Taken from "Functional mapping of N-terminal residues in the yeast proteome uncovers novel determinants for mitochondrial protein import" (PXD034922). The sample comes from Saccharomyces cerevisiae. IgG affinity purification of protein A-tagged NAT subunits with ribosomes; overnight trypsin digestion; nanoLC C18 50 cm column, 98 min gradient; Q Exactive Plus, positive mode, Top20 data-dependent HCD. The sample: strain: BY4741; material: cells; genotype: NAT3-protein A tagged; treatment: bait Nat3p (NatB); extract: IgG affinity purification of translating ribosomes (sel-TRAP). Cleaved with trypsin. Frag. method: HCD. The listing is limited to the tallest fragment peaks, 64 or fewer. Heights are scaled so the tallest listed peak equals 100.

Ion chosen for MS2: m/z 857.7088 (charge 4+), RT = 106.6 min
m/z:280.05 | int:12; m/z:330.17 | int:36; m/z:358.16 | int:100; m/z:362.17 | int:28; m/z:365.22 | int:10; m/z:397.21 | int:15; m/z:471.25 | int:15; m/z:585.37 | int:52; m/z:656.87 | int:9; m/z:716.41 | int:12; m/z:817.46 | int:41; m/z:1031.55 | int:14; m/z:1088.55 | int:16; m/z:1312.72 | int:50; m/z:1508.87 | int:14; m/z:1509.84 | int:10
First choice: [Acetyl]-SDLLPLATYSLNVEPYTPVPAIDVTMPITVR (prob. 90%)
Elemental formula: C157H251N35O48S | Monoisotopic mass: 3426.7996 Da | Bonds covered: 7 of 30 | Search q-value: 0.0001 | From protein: Peptidyl-prolyl cis-trans isomerase (FPR3, P38911) | Position in protein: 2-32 | Protein's organism: Saccharomyces cerevisiae | Order not fixed by the main ion series: S1-L3, P5-V19, P20-I22, D23-V24, P27-R31
Peak identities: a3 330.17 | b3 358.16 | internal PYT 362.17 | internal PVPA 365.22 | internal PAID 397.21 | b4 471.25 | y5 585.37 | y12++ 656.87 | y6 716.41 | y7 817.46 | y9 1031.55 | y12 1312.72